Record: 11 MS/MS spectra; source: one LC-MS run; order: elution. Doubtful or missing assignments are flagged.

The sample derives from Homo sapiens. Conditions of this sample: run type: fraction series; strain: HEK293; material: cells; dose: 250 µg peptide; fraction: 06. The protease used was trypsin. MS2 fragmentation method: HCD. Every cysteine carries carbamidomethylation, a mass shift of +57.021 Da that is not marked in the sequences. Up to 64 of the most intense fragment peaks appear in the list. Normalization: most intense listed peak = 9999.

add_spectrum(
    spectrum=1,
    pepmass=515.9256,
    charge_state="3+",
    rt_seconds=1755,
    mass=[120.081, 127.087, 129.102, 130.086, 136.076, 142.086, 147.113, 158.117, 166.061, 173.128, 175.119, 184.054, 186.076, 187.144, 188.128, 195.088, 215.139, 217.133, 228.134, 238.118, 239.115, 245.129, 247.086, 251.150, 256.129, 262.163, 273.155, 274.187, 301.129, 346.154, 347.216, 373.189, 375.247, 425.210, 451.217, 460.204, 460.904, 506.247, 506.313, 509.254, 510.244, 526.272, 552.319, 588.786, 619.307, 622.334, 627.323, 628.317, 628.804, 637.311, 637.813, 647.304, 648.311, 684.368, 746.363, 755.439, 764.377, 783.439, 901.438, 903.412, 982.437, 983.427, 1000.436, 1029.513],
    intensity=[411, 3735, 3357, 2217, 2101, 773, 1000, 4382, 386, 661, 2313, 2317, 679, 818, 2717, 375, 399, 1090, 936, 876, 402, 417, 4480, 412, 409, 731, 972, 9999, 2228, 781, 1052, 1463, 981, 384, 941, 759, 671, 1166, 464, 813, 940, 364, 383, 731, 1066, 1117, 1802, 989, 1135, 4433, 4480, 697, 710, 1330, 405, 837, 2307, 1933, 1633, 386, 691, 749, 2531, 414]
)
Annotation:
175.119,y1
274.187,y2
526.272,y4
627.323,y5
764.377,y6
901.438,y7
588.786,y9++
637.311,y10++
425.210,y10+++
273.155,b2
746.363,y6-H2O
506.247,y8-H2O++
628.804,y10-NH3++
256.129,b2-NH3
373.189,int PFQ
510.244,int PFQH
647.304,int PFQHH
120.081,imm F
637.813,y10++ iso1
Proposed peptides:
* (+43.01)-TKPFQHHTHDVR | 0.99

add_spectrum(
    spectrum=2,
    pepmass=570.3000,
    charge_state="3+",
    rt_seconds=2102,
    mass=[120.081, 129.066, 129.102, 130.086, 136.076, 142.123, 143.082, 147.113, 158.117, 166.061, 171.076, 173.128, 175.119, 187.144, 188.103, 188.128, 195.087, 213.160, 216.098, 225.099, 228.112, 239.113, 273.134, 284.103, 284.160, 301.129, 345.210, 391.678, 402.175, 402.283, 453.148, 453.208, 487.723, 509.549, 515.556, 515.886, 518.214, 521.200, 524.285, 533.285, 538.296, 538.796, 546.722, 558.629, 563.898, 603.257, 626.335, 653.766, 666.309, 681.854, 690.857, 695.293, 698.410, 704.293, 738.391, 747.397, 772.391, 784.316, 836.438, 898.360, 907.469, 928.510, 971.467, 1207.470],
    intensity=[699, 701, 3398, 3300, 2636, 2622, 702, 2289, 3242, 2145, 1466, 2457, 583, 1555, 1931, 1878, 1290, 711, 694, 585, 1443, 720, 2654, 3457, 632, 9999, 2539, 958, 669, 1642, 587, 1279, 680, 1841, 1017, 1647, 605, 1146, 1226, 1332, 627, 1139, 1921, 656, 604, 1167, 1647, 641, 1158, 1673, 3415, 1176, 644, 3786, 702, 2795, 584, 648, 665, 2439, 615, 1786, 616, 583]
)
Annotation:
147.113,y1
345.210,y3
698.410,y6
928.510,y8
533.285,y9++
626.335,y11++
690.857,y12++
747.397,y13++
216.098,b2
129.102,y1-H2O
130.086,y1-NH3
524.285,y9-H2O++
681.854,y12-H2O++
738.391,y13-H2O++
188.103,a2
453.208,int ESVH
Proposed peptides:
* NTIESVHTEKPQPTK | 0.99

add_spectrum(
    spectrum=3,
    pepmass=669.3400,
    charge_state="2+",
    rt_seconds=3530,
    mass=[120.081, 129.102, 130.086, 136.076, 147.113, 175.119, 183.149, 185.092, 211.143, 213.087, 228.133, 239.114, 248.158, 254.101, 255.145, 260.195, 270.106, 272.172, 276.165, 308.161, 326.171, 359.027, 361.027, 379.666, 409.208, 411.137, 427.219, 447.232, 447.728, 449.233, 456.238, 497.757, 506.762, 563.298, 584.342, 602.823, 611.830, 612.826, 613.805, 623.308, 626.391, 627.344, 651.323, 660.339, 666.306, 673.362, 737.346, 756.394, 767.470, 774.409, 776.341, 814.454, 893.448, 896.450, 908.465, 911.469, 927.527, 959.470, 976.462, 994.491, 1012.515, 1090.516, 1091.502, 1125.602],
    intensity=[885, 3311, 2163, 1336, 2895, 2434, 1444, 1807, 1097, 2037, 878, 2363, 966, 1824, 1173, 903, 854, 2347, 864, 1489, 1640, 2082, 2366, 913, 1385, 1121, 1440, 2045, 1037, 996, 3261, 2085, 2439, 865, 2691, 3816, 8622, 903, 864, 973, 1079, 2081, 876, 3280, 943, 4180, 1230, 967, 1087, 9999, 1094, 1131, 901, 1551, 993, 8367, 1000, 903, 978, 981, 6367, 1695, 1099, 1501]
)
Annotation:
175.119,y1
272.172,y2
673.362,y6
774.409,y7
911.469,y8
456.238,y8++
1012.515,y9
506.762,y9++
1125.602,y10
563.298,y10++
611.830,y11++
213.087,b2
326.171,b3
427.219,b4
255.145,y2-NH3
756.394,y7-H2O
447.232,y8-H2O++
447.728,y8-NH3++
497.757,y9-H2O++
602.823,y11-H2O++
308.161,b3-H2O
409.208,b4-H2O
185.092,a2
660.339,parent-H2O++
183.149,int PL-CO
211.143,int PL
239.114,int TH
Proposed peptides:
* DPLTHTSNSLPR | 0.99

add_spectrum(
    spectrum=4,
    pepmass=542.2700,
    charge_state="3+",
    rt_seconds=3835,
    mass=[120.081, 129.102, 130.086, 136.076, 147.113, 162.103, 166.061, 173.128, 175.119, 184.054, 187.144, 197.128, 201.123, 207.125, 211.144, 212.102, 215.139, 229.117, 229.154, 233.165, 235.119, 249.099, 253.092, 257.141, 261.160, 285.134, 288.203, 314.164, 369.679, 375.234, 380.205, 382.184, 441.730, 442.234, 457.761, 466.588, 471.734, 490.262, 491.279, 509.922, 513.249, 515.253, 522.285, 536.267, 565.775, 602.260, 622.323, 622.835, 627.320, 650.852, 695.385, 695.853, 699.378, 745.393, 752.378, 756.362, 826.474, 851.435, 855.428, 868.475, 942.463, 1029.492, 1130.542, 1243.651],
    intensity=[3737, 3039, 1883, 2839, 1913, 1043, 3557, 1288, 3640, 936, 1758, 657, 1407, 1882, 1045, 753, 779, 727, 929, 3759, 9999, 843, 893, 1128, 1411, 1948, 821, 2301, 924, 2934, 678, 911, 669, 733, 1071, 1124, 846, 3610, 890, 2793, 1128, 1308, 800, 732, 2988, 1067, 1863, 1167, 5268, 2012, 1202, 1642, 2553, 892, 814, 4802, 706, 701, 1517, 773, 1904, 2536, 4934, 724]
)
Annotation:
175.119,y1
288.203,y2
375.234,y3
490.262,y4
627.320,y5
314.164,y5++
756.362,y6
855.428,y7
942.463,y8
471.734,y8++
1029.492,y9
515.253,y9++
1130.542,y10
565.775,y10++
622.323,y11++
695.853,y12++
509.922,y13+++
235.119,b2
382.184,b3
369.679,y6-H2O++
752.378,b7-H2O
851.435,b8-H2O
207.125,a2
536.267,parent-H2O+++
173.128,int SI-CO
187.144,int IT-CO
197.128,int IT-H2O
201.123,int SI
215.139,int IT
229.117,int VE
233.165,int FI-CO
253.092,int HD
257.141,int HF-CO
261.160,int FI
285.134,int HF
120.081,imm F
Proposed peptides:
* PHFITSSVEHDSIR | 0.99

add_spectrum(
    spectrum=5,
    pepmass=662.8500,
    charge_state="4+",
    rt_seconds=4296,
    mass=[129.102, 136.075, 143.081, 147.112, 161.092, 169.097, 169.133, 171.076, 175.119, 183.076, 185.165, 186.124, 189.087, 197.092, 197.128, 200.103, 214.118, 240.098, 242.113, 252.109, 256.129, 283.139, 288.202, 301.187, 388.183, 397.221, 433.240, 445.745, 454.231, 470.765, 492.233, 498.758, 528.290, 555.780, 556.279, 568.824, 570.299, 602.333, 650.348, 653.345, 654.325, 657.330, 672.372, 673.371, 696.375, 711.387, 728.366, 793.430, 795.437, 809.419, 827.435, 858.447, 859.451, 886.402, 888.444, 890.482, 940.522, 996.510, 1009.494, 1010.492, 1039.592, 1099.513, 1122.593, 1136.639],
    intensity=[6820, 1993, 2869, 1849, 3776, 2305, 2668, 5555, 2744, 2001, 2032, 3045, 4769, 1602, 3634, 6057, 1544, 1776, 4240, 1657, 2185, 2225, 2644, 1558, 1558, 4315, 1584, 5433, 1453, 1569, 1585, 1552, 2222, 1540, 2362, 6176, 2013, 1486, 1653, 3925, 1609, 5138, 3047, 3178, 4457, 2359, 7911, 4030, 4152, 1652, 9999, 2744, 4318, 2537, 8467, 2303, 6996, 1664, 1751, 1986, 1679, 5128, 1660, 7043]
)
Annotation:
147.112,y1
433.240,y4
570.299,y5
657.330,y6
728.366,y7
827.435,y8
940.522,y9
470.765,y9++
1039.592,y10
1136.639,y11
568.824,y11++
711.387,y14++
795.437,y16++
189.087,b2
388.183,b4
129.102,y1-H2O
809.419,y8-H2O
171.076,b2-H2O
242.113,b3-H2O
161.092,a2
256.129,int PAS
454.231,int PASPT
Proposed peptides:
* STAQQELDGKPASPTPVIVASHTANK selected as M+1 | 0.90

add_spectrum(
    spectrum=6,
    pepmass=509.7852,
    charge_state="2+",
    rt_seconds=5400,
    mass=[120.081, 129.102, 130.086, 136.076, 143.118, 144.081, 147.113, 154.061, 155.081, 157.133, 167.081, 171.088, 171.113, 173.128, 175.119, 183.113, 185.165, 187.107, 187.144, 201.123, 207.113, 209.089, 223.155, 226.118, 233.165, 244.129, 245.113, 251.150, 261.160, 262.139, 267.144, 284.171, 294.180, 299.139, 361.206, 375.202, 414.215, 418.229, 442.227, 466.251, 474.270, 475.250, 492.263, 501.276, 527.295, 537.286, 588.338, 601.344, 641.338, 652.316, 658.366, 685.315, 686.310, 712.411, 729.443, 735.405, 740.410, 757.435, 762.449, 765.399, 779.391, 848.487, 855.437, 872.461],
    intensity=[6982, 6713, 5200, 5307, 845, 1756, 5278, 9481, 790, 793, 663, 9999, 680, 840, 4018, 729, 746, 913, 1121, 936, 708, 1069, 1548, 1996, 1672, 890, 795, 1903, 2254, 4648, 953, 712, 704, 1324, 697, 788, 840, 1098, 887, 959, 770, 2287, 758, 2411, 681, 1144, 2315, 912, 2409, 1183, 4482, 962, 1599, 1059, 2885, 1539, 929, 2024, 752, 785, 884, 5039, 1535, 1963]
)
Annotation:
147.113,y1
262.139,y2
361.206,y3
418.229,y4
475.250,y5
588.338,y6
735.405,y7
848.487,y8
601.344,b5
658.366,b6
757.435,b7
872.461,b8
129.102,y1-H2O
130.086,y1-NH3
244.129,y2-H2O
245.113,y2-NH3
527.295,b4-NH3
641.338,b6-NH3
740.410,b7-NH3
855.437,b8-NH3
501.276,parent-NH3++
143.118,int LG-CO
171.113,int LG
233.165,int IF-CO
261.160,int IF
375.202,int FLGG
120.081,imm F
Proposed peptides:
* (+42.01)-QIFLGGVDK | 0.90

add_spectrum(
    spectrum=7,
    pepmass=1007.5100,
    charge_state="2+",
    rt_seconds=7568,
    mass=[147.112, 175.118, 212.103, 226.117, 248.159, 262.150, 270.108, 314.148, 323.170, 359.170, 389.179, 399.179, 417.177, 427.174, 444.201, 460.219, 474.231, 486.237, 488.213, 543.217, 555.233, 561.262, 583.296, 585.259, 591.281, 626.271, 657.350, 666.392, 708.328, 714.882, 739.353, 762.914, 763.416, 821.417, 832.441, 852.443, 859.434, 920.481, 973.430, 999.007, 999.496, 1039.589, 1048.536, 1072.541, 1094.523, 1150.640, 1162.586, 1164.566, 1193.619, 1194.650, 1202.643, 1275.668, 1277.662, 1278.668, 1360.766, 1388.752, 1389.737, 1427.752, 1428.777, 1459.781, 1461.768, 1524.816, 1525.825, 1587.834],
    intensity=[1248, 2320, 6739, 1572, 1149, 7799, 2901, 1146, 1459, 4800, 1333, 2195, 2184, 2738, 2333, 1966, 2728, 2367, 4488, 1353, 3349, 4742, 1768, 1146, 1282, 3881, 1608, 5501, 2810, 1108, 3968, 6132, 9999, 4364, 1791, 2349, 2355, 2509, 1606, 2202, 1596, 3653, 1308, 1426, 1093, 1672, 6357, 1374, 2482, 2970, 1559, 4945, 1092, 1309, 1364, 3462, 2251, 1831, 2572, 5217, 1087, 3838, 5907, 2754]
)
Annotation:
175.118,y1
262.150,y2
474.231,y4
561.262,y5
708.328,y6
821.417,y7
920.481,y8
1048.536,y9
1162.586,y10
1275.668,y11
1388.752,y12
1459.781,y13
1587.834,y14
427.174,b4
555.233,b5
626.271,b6
739.353,b7
852.443,b8
1193.619,b11
359.170,y3-H2O
399.179,a4
999.007,parent-NH3++
Proposed peptides:
* MTGHQALINQVLFSPDSR | 0.99

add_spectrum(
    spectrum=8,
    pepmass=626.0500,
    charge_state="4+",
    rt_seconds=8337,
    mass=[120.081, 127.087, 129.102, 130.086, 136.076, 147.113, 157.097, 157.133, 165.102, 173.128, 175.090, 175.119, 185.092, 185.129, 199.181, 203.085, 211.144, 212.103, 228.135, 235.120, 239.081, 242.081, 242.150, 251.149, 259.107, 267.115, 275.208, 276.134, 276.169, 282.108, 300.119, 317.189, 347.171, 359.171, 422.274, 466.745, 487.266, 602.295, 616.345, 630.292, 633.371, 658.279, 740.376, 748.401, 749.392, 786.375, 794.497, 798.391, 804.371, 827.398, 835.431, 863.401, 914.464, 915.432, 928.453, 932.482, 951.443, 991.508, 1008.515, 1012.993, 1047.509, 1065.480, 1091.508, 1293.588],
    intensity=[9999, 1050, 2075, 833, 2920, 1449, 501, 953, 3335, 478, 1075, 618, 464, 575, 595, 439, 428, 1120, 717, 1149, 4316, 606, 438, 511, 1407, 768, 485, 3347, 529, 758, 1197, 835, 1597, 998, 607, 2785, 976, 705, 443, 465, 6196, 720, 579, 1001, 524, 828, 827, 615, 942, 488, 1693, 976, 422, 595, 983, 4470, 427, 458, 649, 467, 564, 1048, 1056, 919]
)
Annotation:
147.113,y1
275.208,y2
422.274,y3
633.371,y5
317.189,y5++
748.401,y6
835.431,y7
932.482,y8
466.745,y8++
1047.509,y9
276.134,b2
347.171,b3
129.102,y1-H2O
130.086,y1-NH3
616.345,y5-NH3
914.464,y8-H2O
259.107,b2-NH3
157.097,int PS-CO
175.090,int AM-CO
185.092,int PS
203.085,int AM
212.103,int PN
251.149,int HL
276.169,int FK
282.108,int DPS-H2O
300.119,int DPS
359.171,int PNF
487.266,int PNFK
658.279,int PSDPNF
120.081,imm F
136.076,imm Y
Proposed peptides:
* FQAMYTSHLFN(+0.98)LDPSDPNFKK | 0.75
* FQAMYTSHLFNLDPSDPNFKK selected as M+1 | 0.25

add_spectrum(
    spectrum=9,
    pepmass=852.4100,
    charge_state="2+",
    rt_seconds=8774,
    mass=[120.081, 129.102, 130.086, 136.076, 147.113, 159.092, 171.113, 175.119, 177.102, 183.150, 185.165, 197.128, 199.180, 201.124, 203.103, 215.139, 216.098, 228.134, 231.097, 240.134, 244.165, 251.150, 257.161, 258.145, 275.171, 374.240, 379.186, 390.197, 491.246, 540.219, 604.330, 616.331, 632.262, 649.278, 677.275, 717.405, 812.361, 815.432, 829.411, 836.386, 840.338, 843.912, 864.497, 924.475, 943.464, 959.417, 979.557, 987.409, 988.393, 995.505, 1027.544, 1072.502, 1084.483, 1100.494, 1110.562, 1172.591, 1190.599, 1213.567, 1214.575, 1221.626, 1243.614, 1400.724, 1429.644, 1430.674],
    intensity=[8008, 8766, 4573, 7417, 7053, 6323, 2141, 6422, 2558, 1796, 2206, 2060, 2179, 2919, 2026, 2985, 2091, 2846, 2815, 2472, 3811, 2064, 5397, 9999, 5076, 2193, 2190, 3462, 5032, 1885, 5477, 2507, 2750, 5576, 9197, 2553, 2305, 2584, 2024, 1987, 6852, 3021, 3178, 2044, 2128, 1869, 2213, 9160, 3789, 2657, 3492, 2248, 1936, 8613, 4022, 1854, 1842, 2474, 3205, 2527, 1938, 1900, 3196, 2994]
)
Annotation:
147.113,y1
275.171,y2
390.197,y3
491.246,y4
604.330,y5
717.405,y6
1027.544,y8
1221.626,y10
540.219,b5
677.275,b6
840.338,b7
987.409,b8
1100.494,b9
1213.567,b10
1429.644,b12
129.102,y1-H2O
130.086,y1-NH3
257.161,y2-H2O
258.145,y2-NH3
649.278,a6
959.417,a8
1072.502,a9
197.128,int LT-H2O
215.139,int LT
120.081,imm F
136.076,imm Y
159.092,imm W
1214.575,b10 iso1
Proposed peptides:
* (-17.03)-QAWNGHYFILTDQK | 0.99

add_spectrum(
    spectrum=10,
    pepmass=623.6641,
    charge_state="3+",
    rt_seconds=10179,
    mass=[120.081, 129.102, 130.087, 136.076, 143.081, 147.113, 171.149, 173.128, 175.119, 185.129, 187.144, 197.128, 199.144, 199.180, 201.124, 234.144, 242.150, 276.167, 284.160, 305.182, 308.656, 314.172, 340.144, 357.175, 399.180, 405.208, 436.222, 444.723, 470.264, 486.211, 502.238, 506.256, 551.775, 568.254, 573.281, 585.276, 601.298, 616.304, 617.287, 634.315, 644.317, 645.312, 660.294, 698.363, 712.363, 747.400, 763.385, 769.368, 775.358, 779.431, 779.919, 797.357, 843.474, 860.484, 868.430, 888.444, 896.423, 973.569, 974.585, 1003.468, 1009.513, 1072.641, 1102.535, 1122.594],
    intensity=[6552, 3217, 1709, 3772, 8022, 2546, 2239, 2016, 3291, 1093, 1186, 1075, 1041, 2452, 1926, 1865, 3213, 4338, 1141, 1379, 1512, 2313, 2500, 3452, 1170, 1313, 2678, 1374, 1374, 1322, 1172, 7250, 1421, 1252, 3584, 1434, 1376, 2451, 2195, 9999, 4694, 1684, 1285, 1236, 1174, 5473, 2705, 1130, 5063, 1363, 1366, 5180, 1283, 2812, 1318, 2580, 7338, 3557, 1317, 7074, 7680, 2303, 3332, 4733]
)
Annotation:
175.119,y1
276.167,y2
405.208,y3
506.256,y4
634.315,y5
747.400,y6
860.484,y7
973.569,y8
1072.641,y9
779.431,y13++
660.294,b6
797.357,b7
896.423,b8
1009.513,b9
1122.594,b10
616.304,y5-H2O
617.287,y5-NH3
308.656,y5-H2O++
284.160,a3
769.368,a7
868.430,a8
173.128,int SI-CO
201.124,int SI
242.150,int LQ
399.180,int NFH
486.211,int SNFH
120.081,imm F
Proposed peptides:
* (-17.03)-QSISNFHVLLLQTETR | 0.99

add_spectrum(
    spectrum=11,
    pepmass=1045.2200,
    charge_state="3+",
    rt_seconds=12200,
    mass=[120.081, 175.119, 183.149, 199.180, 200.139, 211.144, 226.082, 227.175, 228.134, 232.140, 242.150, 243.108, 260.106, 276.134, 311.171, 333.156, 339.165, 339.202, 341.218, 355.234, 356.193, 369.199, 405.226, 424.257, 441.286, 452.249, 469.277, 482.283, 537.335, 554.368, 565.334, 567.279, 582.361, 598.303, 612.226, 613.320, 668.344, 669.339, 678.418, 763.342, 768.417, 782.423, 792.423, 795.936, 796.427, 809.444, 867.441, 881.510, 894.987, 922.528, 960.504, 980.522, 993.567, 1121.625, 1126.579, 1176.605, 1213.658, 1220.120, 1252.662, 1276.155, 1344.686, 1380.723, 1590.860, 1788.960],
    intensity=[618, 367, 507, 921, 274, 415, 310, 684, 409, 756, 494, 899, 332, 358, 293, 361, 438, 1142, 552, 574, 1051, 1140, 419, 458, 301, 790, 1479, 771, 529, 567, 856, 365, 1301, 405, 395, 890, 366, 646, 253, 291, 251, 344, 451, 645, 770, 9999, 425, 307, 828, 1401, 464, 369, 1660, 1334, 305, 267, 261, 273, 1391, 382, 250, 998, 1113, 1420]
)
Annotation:
175.119,y1
232.140,y2
369.199,y3
482.283,y4
613.320,y5
809.444,y7
405.226,y7++
922.528,y8
993.567,y9
1121.625,y10
1252.662,y11
1380.723,y12
1590.860,y14
795.936,y14++
1788.960,y16
894.987,y16++
960.504,y17++
1126.579,y20++
1276.155,y23++
227.175,b2
355.234,b3
469.277,b4
582.361,b5
881.510,b8
1213.658,b11
792.423,y7-NH3
452.249,b4-NH3
565.334,b5-NH3
678.418,b6-NH3
199.180,a2
554.368,a5
183.149,int PI-CO
200.139,int NI-CO
211.144,int PI
228.134,int NI
242.150,int LQ
243.108,int QN
260.106,int QM
276.134,int FQ
333.156,int GFQ
339.202,int PIQ
341.218,int NIL
356.193,int LQN
598.303,int PIQMQ
668.344,int PTPIQM
669.339,int PIQMQA
120.081,imm F
Proposed peptides:
* LLQNILDAGFQMPTPIQMQAIPVMLHGR selected as M+1 | 0.90